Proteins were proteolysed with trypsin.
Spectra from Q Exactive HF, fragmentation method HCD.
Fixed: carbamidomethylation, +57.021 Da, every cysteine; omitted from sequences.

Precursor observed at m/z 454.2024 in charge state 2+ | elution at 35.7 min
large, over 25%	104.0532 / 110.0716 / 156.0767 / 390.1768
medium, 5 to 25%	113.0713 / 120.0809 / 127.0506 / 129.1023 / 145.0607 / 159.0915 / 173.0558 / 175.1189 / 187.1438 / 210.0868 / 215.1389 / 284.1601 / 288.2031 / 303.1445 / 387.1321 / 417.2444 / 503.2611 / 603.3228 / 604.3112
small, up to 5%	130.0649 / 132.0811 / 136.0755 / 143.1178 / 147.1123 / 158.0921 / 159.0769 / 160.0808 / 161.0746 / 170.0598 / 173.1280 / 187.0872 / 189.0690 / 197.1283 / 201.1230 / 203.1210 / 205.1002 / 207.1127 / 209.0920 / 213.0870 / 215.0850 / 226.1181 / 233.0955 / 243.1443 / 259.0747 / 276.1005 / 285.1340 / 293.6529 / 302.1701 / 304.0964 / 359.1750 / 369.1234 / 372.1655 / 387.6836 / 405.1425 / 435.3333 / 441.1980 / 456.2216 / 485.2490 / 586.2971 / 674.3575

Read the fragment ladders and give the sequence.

The neutral mass of the precursor (m/z 454.2024, 2+) is 906.390 Da.

y ions read from the C-terminal end; the starting point is water plus a proton (19.018):
y1 156.0767: +137.0589 = H
y2 303.1445: +147.0678 = F
y3 390.1768: +87.0323 = S
y4 503.2611: +113.0843 = L/I
y5 604.3112: +101.0501 = T
From the last y ion up to MH+: 303.09 = an unresolved gap

The b ions, taken from the N-terminus, build up from a proton (1.007):
b2 173.0558: +172.0485 = a gap, perhaps D + G
b3 304.0964: +131.0406 = M
b4 405.1425: +101.0461 = T

From these steps alone: <gap 172.0485>MTLSFH. I and L are not distinguished.

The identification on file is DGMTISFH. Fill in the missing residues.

The gap of 172.0485 is DG, calculated 172.048.
Peptide mass: 906.391 Da (calculated).

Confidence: confident
Marked peaks: y1 156.0767, y2 303.1445, y3 390.1768, y4 503.2611, y5 604.3112, b2 173.0558, b3 304.0964, b4 405.1425, y2-H2O 285.1340, y3-H2O 372.1655, y4-H2O 485.2490, y5-H2O 586.2971, y5-H2O 2+ 293.6529, y6-H2O 2+ 359.1750, y7-H2O 2+ 387.6836, b4-H2O 387.1321, a2 145.0607, a3 276.1005, internal-GM-CO 161.0746, internal-IS-CO 173.1280, internal-TI-CO 187.1438, internal-GM 189.0690, internal-TI-H2O 197.1283, internal-IS 201.1230, internal-MT-CO 205.1002, internal-MT-H2O 215.0850, internal-TI 215.1389, internal-MT 233.0955, internal-TIS-H2O 284.1601, internal-TIS 302.1701, imm(M) 104.0532, imm(H) 110.0716, imm(F) 120.0809